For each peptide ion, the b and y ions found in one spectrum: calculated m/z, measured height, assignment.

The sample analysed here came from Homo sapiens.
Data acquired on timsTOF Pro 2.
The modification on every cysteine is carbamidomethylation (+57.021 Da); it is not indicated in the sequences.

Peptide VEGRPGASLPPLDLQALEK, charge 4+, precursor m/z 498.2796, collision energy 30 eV
pic 377.696 intensité 0.969 [b8²⁺]
pic 434.238 intensité 0.816 [b9²⁺]
pic 442.241 intensité 0.562 [b4]
pic 460.277 intensité 0.145 [y4]
pic 667.352 intensité 0.390 [b7]
pic 701.419 intensité 0.605 [y6]
pic 754.384 intensité 1.000 [b8]
pic 816.446 intensité 0.544 [y7]
pic 867.468 intensité 0.316 [b9]
pic 1026.583 intensité 0.219 [y9]

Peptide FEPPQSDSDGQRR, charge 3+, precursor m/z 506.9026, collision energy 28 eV
pic 258.654 intensité 0.042 [y4²⁺]
pic 277.118 intensité 0.200 [b2]
pic 359.683 intensité 0.259 [y6²⁺]
pic 417.197 intensité 0.130 [y7²⁺]
pic 460.713 intensité 0.196 [y8²⁺]
pic 516.300 intensité 0.118 [y4]
pic 524.742 intensité 0.252 [y9²⁺]
pic 573.268 intensité 0.694 [y10²⁺]
pic 621.795 intensité 1.000 [y11²⁺]
pic 686.316 intensité 0.136 [b6]
pic 718.359 intensité 0.090 [y6]
pic 920.418 intensité 0.114 [y8]
pic 1145.529 intensité 0.068 [y10]

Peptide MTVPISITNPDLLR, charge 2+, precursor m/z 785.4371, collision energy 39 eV
pic 233.095 intensité 0.157 [b2]
pic 288.203 intensité 0.247 [y2]
pic 332.164 intensité 0.272 [b3]
pic 401.287 intensité 0.260 [y3]
pic 429.217 intensité 0.270 [b4]
pic 516.314 intensité 0.167 [y4]
pic 542.301 intensité 0.134 [b5]
pic 613.367 intensité 0.330 [y5]
pic 629.333 intensité 0.252 [b6]
pic 727.410 intensité 0.791 [y6]
pic 742.417 intensité 0.249 [b7]
pic 828.457 intensité 1.000 [y7]
pic 843.464 intensité 0.264 [b8]
pic 941.541 intensité 0.369 [y8]
pic 957.507 intensité 0.089 [b9]
pic 1028.573 intensité 0.549 [y9]
pic 1141.658 intensité 0.134 [y10]
pic 1238.710 intensité 0.381 [y11]

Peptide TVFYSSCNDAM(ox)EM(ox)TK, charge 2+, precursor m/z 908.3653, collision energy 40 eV
pic 348.192 intensité 0.870 [b3]
pic 511.255 intensité 0.586 [b4]
pic 598.287 intensité 1.000 [b5]
pic 671.274 intensité 0.245 [y5]
pic 685.319 intensité 0.308 [b6]
pic 845.350 intensité 0.457 [b7]
pic 857.338 intensité 0.505 [y7]
pic 971.381 intensité 0.351 [y8]
pic 1218.443 intensité 0.471 [y10]
pic 1305.476 intensité 0.461 [y11]
pic 1468.539 intensité 0.216 [y12]

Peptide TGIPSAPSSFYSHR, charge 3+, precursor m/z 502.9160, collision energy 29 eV
pic 355.174 intensité 0.484 [y5²⁺]
pic 399.210 intensité 0.432 [y3]
pic 490.733 intensité 1.000 [y8²⁺]
pic 526.251 intensité 0.339 [y9²⁺]
pic 562.273 intensité 0.940 [y4]
pic 569.767 intensité 0.440 [y10²⁺]
pic 618.294 intensité 0.839 [y11²⁺]
pic 624.335 intensité 0.344 [b7]
pic 709.342 intensité 0.391 [y5]
pic 796.374 intensité 0.027 [y6]
pic 798.399 intensité 0.251 [b9]
pic 883.406 intensité 0.281 [y7]
pic 980.458 intensité 0.199 [y8]
pic 1051.496 intensité 0.188 [y9]
pic 1108.531 intensité 0.210 [b11]
pic 1138.528 intensité 0.158 [y10]

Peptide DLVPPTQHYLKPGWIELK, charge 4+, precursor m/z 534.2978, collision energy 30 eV
pic 328.187 intensité 0.622 [b3]
pic 389.239 intensité 0.713 [y3]
pic 421.742 intensité 0.842 [y7²⁺]
pic 745.424 intensité 0.636 [y6]
pic 756.422 intensité 0.641 [y12²⁺]
pic 806.946 intensité 1.000 [y13²⁺]
pic 842.477 intensité 0.464 [y7]
pic 855.472 intensité 0.550 [y14²⁺]

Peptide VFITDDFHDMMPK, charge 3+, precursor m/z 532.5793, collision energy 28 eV
pic 618.755 intensité 0.650 [y10²⁺]
pic 621.273 intensité 0.371 [y5]
pic 675.297 intensité 1.000 [y11²⁺]
pic 748.831 intensité 0.699 [y12²⁺]
pic 905.401 intensité 0.602 [y7]
pic 1020.428 intensité 0.468 [y8]
pic 1090.484 intensité 0.263 [b9]
pic 1135.455 intensité 0.505 [y9]
pic 1236.502 intensité 0.167 [y10]

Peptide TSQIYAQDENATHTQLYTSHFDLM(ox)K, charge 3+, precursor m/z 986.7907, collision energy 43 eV
pic 294.148 intensité 0.732 [y2]
pic 317.146 intensité 0.651 [b3]
pic 430.230 intensité 1.000 [b4]
pic 497.737 intensité 0.977 [y8²⁺]
pic 522.259 intensité 0.890 [y4]
pic 593.293 intensité 0.221 [b5]
pic 664.330 intensité 0.291 [b6]
pic 844.879 intensité 0.762 [b15²⁺]
pic 907.416 intensité 0.552 [b8]
pic 1148.021 intensité 0.663 [y19²⁺]
pic 1183.540 intensité 0.465 [y20²⁺]
pic 1265.071 intensité 0.680 [y21²⁺]
pic 1321.613 intensité 0.558 [y22²⁺]

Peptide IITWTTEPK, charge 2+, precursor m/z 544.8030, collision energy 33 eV
pic 227.175 intensité 0.470 [b2]
pic 244.166 intensité 0.294 [y2]
pic 328.223 intensité 0.420 [b3]
pic 373.208 intensité 0.222 [y3]
pic 474.256 intensité 0.197 [y4]
pic 575.304 intensité 0.253 [y5]
pic 761.383 intensité 0.217 [y6]
pic 862.430 intensité 1.000 [y7]
pic 942.493 intensité 0.182 [b8]
pic 975.515 intensité 0.176 [y8]

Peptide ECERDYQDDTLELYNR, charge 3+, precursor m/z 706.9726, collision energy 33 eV
pic 289.162 intensité 0.699 [y2]
pic 452.225 intensité 0.586 [y3]
pic 565.309 intensité 0.704 [y4]
pic 606.217 intensité 0.887 [b9²⁺]
pic 656.741 intensité 1.000 [b10²⁺]
pic 694.352 intensité 0.640 [y5]
pic 807.436 intensité 0.500 [y6]
pic 850.897 intensité 0.559 [y13²⁺]
pic 853.315 intensité 0.215 [b6]
pic 1023.511 intensité 0.436 [y8]
pic 1211.427 intensité 0.430 [b9]
pic 1312.475 intensité 0.645 [b10]

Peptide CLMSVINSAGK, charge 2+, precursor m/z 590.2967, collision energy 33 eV
pic 274.122 intensité 0.607 [b2]
pic 275.171 intensité 0.454 [y3]
pic 362.203 intensité 0.301 [y4]
pic 405.162 intensité 0.581 [b3]
pic 476.246 intensité 0.439 [y5]
pic 589.330 intensité 0.405 [y6]
pic 591.263 intensité 0.402 [b5]
pic 688.399 intensité 0.581 [y7]
pic 704.347 intensité 0.277 [b6]
pic 775.431 intensité 1.000 [y8]
pic 818.390 intensité 0.223 [b7]
pic 906.471 intensité 0.569 [y9]
pic 976.459 intensité 0.269 [b9]
pic 1019.555 intensité 0.133 [y10]

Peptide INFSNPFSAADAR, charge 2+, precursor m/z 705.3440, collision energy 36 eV
pic 246.156 intensité 0.686 [y2]
pic 361.183 intensité 0.850 [y3]
pic 375.203 intensité 1.000 [b3]
pic 462.235 intensité 0.420 [b4]
pic 503.257 intensité 0.512 [y5]
pic 737.358 intensité 0.333 [y7]
pic 834.410 intensité 0.319 [y8]
pic 948.453 intensité 0.203 [y9]
pic 1035.485 intensité 0.536 [y10]

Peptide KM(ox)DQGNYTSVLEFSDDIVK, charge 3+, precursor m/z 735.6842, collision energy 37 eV
pic 474.292 intensité 0.457 [y4]
pic 477.703 intensité 0.647 [b8²⁺]
pic 519.223 intensité 0.586 [b4]
pic 570.753 intensité 0.652 [b10²⁺]
pic 576.245 intensité 0.638 [b5]
pic 589.319 intensité 0.519 [y5]
pic 676.351 intensité 0.590 [y6]
pic 690.288 intensité 0.910 [b6]
pic 758.383 intensité 0.390 [y13²⁺]
pic 823.420 intensité 1.000 [y7]
pic 853.351 intensité 0.495 [b7]
pic 952.462 intensité 0.486 [y8]
pic 954.399 intensité 0.405 [b8]
pic 1041.431 intensité 0.419 [b9]
pic 1065.546 intensité 0.433 [y9]
pic 1140.499 intensité 0.633 [b10]
pic 1164.615 intensité 0.314 [y10]
pic 1251.647 intensité 0.481 [y11]
pic 1253.583 intensité 0.900 [b11]